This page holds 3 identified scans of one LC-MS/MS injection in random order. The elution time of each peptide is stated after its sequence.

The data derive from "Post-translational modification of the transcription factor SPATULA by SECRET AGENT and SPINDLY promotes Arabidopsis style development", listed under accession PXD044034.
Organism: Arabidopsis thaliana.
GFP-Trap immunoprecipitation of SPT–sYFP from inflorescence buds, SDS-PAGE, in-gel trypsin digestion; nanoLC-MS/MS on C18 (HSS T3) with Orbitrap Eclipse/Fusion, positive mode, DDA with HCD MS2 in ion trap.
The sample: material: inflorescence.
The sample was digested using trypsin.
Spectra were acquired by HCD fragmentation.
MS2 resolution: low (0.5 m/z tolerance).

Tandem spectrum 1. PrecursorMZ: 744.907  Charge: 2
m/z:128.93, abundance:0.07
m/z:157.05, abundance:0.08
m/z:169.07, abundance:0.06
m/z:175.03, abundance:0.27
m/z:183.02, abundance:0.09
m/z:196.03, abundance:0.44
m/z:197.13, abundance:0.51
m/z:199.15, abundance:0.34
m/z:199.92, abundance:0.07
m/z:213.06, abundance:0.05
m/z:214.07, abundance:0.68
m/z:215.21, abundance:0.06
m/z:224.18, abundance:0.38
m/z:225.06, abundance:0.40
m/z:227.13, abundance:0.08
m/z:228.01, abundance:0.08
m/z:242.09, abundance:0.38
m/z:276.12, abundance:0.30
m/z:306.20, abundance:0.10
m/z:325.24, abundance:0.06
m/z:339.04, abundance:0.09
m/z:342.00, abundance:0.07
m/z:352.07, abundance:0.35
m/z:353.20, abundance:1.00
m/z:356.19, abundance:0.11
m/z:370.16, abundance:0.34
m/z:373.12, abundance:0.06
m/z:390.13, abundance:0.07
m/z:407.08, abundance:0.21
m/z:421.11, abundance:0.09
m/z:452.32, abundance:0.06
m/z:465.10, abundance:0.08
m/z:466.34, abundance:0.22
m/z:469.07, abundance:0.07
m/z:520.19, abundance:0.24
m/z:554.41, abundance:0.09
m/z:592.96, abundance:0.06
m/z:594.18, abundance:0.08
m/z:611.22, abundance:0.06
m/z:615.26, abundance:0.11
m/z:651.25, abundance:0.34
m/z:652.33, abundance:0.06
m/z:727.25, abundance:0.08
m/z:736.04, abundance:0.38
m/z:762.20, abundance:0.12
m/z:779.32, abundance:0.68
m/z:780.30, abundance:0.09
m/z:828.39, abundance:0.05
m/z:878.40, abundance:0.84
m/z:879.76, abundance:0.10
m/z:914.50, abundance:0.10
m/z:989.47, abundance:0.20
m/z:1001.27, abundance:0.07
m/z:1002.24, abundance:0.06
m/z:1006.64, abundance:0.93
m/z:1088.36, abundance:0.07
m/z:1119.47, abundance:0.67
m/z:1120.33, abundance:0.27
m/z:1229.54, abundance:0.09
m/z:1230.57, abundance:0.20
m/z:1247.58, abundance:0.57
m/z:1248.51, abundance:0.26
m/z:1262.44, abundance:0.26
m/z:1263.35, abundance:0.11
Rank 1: QLQLQVQMLTMR
Reliability: confident
Could also be: -
Marked peaks:
m/z:128.93, abundance:0.07, ion:unknown
m/z:157.05, abundance:0.08, ion:y1-H2O
m/z:169.07, abundance:0.06, ion:unknown
m/z:175.03, abundance:0.27, ion:y1
m/z:183.02, abundance:0.09, ion:unknown
m/z:196.03, abundance:0.44, ion:unknown
m/z:197.13, abundance:0.51, ion:unknown
m/z:199.15, abundance:0.34, ion:unknown
m/z:199.92, abundance:0.07, ion:unknown
m/z:213.06, abundance:0.05, ion:unknown
m/z:214.07, abundance:0.68, ion:a2
m/z:215.21, abundance:0.06, ion:unknown
m/z:224.18, abundance:0.38, ion:unknown
m/z:225.06, abundance:0.40, ion:b2-NH3
m/z:227.13, abundance:0.08, ion:unknown
m/z:228.01, abundance:0.08, ion:unknown
m/z:242.09, abundance:0.38, ion:b2
m/z:276.12, abundance:0.30, ion:unknown
m/z:306.20, abundance:0.10, ion:y2
m/z:325.24, abundance:0.06, ion:unknown
m/z:339.04, abundance:0.09, ion:unknown
m/z:342.00, abundance:0.07, ion:a3
m/z:352.07, abundance:0.35, ion:b3-H2O
m/z:353.20, abundance:1.00, ion:b3-NH3
m/z:356.19, abundance:0.11, ion:unknown
m/z:370.16, abundance:0.34, ion:b3
m/z:373.12, abundance:0.06, ion:unknown
m/z:390.13, abundance:0.07, ion:unknown
m/z:407.08, abundance:0.21, ion:y3
m/z:421.11, abundance:0.09, ion:unknown
m/z:452.32, abundance:0.06, ion:unknown
m/z:465.10, abundance:0.08, ion:b4-H2O
m/z:466.34, abundance:0.22, ion:unknown
m/z:469.07, abundance:0.07, ion:unknown
m/z:520.19, abundance:0.24, ion:y4
m/z:554.41, abundance:0.09, ion:unknown
m/z:592.96, abundance:0.06, ion:unknown
m/z:594.18, abundance:0.08, ion:b5-NH3
m/z:611.22, abundance:0.06, ion:b5
m/z:615.26, abundance:0.11, ion:y10-H2O++
m/z:651.25, abundance:0.34, ion:y5
m/z:652.33, abundance:0.06, ion:y5 isotope
m/z:727.25, abundance:0.08, ion:unknown
m/z:736.04, abundance:0.38, ion:precursor-H2O++
m/z:762.20, abundance:0.12, ion:y6-NH3
m/z:779.32, abundance:0.68, ion:y6
m/z:780.30, abundance:0.09, ion:y6 isotope
m/z:828.39, abundance:0.05, ion:unknown
m/z:878.40, abundance:0.84, ion:y7
m/z:879.76, abundance:0.10, ion:unknown
m/z:914.50, abundance:0.10, ion:unknown
m/z:989.47, abundance:0.20, ion:y8-NH3
m/z:1001.27, abundance:0.07, ion:unknown
m/z:1002.24, abundance:0.06, ion:unknown
m/z:1006.64, abundance:0.93, ion:unknown
m/z:1088.36, abundance:0.07, ion:unknown
m/z:1119.47, abundance:0.67, ion:y9
m/z:1120.33, abundance:0.27, ion:y9 isotope
m/z:1229.54, abundance:0.09, ion:y10-H2O
m/z:1230.57, abundance:0.20, ion:y10-NH3
m/z:1247.58, abundance:0.57, ion:y10
m/z:1248.51, abundance:0.26, ion:y10 isotope
m/z:1262.44, abundance:0.26, ion:unknown
m/z:1263.35, abundance:0.11, ion:unknown
Recorded at 71.7 min

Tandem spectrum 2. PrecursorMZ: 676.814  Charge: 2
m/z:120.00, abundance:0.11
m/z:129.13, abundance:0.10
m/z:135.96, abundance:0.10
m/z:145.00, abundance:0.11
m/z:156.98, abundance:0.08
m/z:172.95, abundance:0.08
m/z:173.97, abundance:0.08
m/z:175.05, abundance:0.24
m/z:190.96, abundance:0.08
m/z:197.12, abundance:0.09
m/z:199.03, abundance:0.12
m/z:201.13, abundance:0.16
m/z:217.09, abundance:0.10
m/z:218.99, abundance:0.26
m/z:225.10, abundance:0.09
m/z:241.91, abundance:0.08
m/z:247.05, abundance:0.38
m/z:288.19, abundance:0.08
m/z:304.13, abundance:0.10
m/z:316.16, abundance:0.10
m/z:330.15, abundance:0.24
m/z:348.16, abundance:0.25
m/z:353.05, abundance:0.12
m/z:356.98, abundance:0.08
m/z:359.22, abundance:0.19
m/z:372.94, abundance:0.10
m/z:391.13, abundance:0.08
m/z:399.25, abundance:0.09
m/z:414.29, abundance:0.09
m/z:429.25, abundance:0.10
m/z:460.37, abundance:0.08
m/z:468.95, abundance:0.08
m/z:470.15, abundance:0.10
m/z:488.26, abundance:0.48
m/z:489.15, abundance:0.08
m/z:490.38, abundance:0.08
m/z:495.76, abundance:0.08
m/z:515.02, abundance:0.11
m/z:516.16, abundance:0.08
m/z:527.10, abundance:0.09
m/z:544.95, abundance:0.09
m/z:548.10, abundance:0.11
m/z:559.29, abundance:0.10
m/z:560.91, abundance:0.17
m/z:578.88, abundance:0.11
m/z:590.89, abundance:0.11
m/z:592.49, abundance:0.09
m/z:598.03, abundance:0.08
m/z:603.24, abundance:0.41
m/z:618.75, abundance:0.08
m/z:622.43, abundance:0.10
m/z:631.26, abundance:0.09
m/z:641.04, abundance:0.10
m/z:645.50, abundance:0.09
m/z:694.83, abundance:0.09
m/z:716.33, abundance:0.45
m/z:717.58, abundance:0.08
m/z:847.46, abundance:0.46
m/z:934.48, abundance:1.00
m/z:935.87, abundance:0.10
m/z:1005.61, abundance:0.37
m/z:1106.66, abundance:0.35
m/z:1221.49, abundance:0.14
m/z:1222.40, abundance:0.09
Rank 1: MDTASMLDEAIR
Reliability: confident
Could also be: -
Marked peaks:
m/z:120.00, abundance:0.11, ion:unknown
m/z:129.13, abundance:0.10, ion:unknown
m/z:135.96, abundance:0.10, ion:unknown
m/z:145.00, abundance:0.11, ion:unknown
m/z:156.98, abundance:0.08, ion:y1-H2O
m/z:172.95, abundance:0.08, ion:unknown
m/z:173.97, abundance:0.08, ion:unknown
m/z:175.05, abundance:0.24, ion:y1
m/z:190.96, abundance:0.08, ion:unknown
m/z:197.12, abundance:0.09, ion:unknown
m/z:199.03, abundance:0.12, ion:unknown
m/z:201.13, abundance:0.16, ion:unknown
m/z:217.09, abundance:0.10, ion:unknown
m/z:218.99, abundance:0.26, ion:a2
m/z:225.10, abundance:0.09, ion:unknown
m/z:241.91, abundance:0.08, ion:unknown
m/z:247.05, abundance:0.38, ion:b2
m/z:288.19, abundance:0.08, ion:y2
m/z:304.13, abundance:0.10, ion:unknown
m/z:316.16, abundance:0.10, ion:unknown
m/z:330.15, abundance:0.24, ion:b3-H2O
m/z:348.16, abundance:0.25, ion:b3
m/z:353.05, abundance:0.12, ion:unknown
m/z:356.98, abundance:0.08, ion:unknown
m/z:359.22, abundance:0.19, ion:y3
m/z:372.94, abundance:0.10, ion:unknown
m/z:391.13, abundance:0.08, ion:a4
m/z:399.25, abundance:0.09, ion:unknown
m/z:414.29, abundance:0.09, ion:unknown
m/z:429.25, abundance:0.10, ion:unknown
m/z:460.37, abundance:0.08, ion:unknown
m/z:468.95, abundance:0.08, ion:unknown
m/z:470.15, abundance:0.10, ion:unknown
m/z:488.26, abundance:0.48, ion:y4
m/z:489.15, abundance:0.08, ion:y4 isotope
m/z:490.38, abundance:0.08, ion:unknown
m/z:495.76, abundance:0.08, ion:unknown
m/z:515.02, abundance:0.11, ion:unknown
m/z:516.16, abundance:0.08, ion:unknown
m/z:527.10, abundance:0.09, ion:unknown
m/z:544.95, abundance:0.09, ion:unknown
m/z:548.10, abundance:0.11, ion:unknown
m/z:559.29, abundance:0.10, ion:unknown
m/z:560.91, abundance:0.17, ion:unknown
m/z:578.88, abundance:0.11, ion:unknown
m/z:590.89, abundance:0.11, ion:unknown
m/z:592.49, abundance:0.09, ion:unknown
m/z:598.03, abundance:0.08, ion:unknown
m/z:603.24, abundance:0.41, ion:y5
m/z:618.75, abundance:0.08, ion:unknown
m/z:622.43, abundance:0.10, ion:unknown
m/z:631.26, abundance:0.09, ion:unknown
m/z:641.04, abundance:0.10, ion:unknown
m/z:645.50, abundance:0.09, ion:unknown
m/z:694.83, abundance:0.09, ion:unknown
m/z:716.33, abundance:0.45, ion:y6
m/z:717.58, abundance:0.08, ion:unknown
m/z:847.46, abundance:0.46, ion:y7
m/z:934.48, abundance:1.00, ion:y8
m/z:935.87, abundance:0.10, ion:unknown
m/z:1005.61, abundance:0.37, ion:y9
m/z:1106.66, abundance:0.35, ion:y10
m/z:1221.49, abundance:0.14, ion:y11
m/z:1222.40, abundance:0.09, ion:y11 isotope
Recorded at 63.2 min

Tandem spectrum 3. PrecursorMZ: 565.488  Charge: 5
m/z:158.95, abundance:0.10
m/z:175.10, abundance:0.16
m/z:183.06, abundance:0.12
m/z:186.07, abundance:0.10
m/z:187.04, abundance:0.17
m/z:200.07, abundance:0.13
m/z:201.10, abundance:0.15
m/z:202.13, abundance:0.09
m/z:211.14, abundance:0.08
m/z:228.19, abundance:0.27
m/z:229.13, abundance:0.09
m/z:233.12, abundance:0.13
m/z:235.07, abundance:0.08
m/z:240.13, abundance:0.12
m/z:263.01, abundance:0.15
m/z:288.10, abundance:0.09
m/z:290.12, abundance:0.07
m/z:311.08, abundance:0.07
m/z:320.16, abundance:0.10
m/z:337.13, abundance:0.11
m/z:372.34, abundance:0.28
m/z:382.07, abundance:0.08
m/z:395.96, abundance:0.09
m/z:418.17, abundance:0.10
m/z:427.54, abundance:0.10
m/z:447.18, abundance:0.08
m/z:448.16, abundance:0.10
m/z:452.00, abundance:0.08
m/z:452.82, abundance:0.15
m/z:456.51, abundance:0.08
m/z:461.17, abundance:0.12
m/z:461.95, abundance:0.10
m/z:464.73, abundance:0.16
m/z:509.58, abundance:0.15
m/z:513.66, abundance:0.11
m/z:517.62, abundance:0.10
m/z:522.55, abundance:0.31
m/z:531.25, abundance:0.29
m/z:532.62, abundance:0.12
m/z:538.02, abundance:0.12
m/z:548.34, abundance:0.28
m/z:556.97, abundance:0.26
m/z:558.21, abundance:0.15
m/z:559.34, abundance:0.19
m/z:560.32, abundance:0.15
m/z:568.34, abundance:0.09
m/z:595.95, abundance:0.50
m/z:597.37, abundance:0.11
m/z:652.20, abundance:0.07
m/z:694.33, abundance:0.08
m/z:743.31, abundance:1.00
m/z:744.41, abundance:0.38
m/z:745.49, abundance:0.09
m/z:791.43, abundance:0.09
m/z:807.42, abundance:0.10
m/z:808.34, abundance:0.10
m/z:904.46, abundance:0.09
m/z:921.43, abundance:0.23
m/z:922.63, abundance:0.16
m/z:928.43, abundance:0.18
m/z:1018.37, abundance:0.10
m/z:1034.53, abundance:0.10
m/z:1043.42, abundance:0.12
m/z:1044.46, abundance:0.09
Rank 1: LNIGHSNANITGEQALFDGQPDLKDR
Reliability: confident
Could also be: -
Marked peaks:
m/z:158.95, abundance:0.10, ion:unknown
m/z:175.10, abundance:0.16, ion:y1
m/z:183.06, abundance:0.12, ion:unknown
m/z:186.07, abundance:0.10, ion:unknown
m/z:187.04, abundance:0.17, ion:unknown
m/z:200.07, abundance:0.13, ion:a2
m/z:201.10, abundance:0.15, ion:unknown
m/z:202.13, abundance:0.09, ion:unknown
m/z:211.14, abundance:0.08, ion:unknown
m/z:228.19, abundance:0.27, ion:b2
m/z:229.13, abundance:0.09, ion:unknown
m/z:233.12, abundance:0.13, ion:unknown
m/z:235.07, abundance:0.08, ion:unknown
m/z:240.13, abundance:0.12, ion:unknown
m/z:263.01, abundance:0.15, ion:unknown
m/z:288.10, abundance:0.09, ion:unknown
m/z:290.12, abundance:0.07, ion:y2
m/z:311.08, abundance:0.07, ion:unknown
m/z:320.16, abundance:0.10, ion:unknown
m/z:337.13, abundance:0.11, ion:unknown
m/z:372.34, abundance:0.28, ion:y6++
m/z:382.07, abundance:0.08, ion:unknown
m/z:395.96, abundance:0.09, ion:unknown
m/z:418.17, abundance:0.10, ion:y3
m/z:427.54, abundance:0.10, ion:unknown
m/z:447.18, abundance:0.08, ion:unknown
m/z:448.16, abundance:0.10, ion:unknown
m/z:452.00, abundance:0.08, ion:unknown
m/z:452.82, abundance:0.15, ion:unknown
m/z:456.51, abundance:0.08, ion:unknown
m/z:461.17, abundance:0.12, ion:b9++
m/z:461.95, abundance:0.10, ion:unknown
m/z:464.73, abundance:0.16, ion:y8++
m/z:509.58, abundance:0.15, ion:unknown
m/z:513.66, abundance:0.11, ion:unknown
m/z:517.62, abundance:0.10, ion:unknown
m/z:522.55, abundance:0.31, ion:y9++
m/z:531.25, abundance:0.29, ion:y4
m/z:532.62, abundance:0.12, ion:unknown
m/z:538.02, abundance:0.12, ion:unknown
m/z:548.34, abundance:0.28, ion:unknown
m/z:556.97, abundance:0.26, ion:unknown
m/z:558.21, abundance:0.15, ion:unknown
m/z:559.34, abundance:0.19, ion:unknown
m/z:560.32, abundance:0.15, ion:unknown
m/z:568.34, abundance:0.09, ion:b11++
m/z:595.95, abundance:0.50, ion:y10++
m/z:597.37, abundance:0.11, ion:unknown
m/z:652.20, abundance:0.07, ion:unknown
m/z:694.33, abundance:0.08, ion:unknown
m/z:743.31, abundance:1.00, ion:y6
m/z:744.41, abundance:0.38, ion:y6 isotope
m/z:745.49, abundance:0.09, ion:unknown
m/z:791.43, abundance:0.09, ion:unknown
m/z:807.42, abundance:0.10, ion:b8
m/z:808.34, abundance:0.10, ion:unknown
m/z:904.46, abundance:0.09, ion:unknown
m/z:921.43, abundance:0.23, ion:b9
m/z:922.63, abundance:0.16, ion:unknown
m/z:928.43, abundance:0.18, ion:y8
m/z:1018.37, abundance:0.10, ion:unknown
m/z:1034.53, abundance:0.10, ion:b10
m/z:1043.42, abundance:0.12, ion:y9
m/z:1044.46, abundance:0.09, ion:unknown
Recorded at 58.9 min